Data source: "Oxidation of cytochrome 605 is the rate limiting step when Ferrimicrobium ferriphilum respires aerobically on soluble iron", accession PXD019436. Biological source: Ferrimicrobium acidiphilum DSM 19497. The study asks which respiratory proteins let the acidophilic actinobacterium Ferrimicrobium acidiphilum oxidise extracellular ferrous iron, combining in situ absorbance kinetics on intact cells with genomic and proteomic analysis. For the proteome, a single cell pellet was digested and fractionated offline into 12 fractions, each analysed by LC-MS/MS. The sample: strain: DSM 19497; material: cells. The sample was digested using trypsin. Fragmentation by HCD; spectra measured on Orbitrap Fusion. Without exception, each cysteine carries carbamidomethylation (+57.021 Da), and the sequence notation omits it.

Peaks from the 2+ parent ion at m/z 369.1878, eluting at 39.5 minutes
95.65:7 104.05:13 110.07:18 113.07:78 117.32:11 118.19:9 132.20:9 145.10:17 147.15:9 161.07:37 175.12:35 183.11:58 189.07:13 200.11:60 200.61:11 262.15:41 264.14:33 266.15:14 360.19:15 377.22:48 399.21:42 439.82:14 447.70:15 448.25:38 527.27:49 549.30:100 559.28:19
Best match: [-17.0265]-QVGAHSR
ID confidence: 98%
Modified residues: cyclisation to pyroglutamate on the N-terminus | Chemical formula: C30H48N12O10 | Calculated mass: 736.3616 Da | Error: -0.8 ppm | Cleavages seen: 4 of 6 | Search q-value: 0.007 | Protein: Uncharacterized protein (FEAC_03250, A0A0D8FXF9) | Order not shown by the fragments: Q1-V2, G3-A4
Fragment annotation:
- imm. H, 110.07
- y1, 175.12
- a2, 183.11
- y2, 262.15
- y5++, 264.14
- y3, 399.21
- y5, 527.27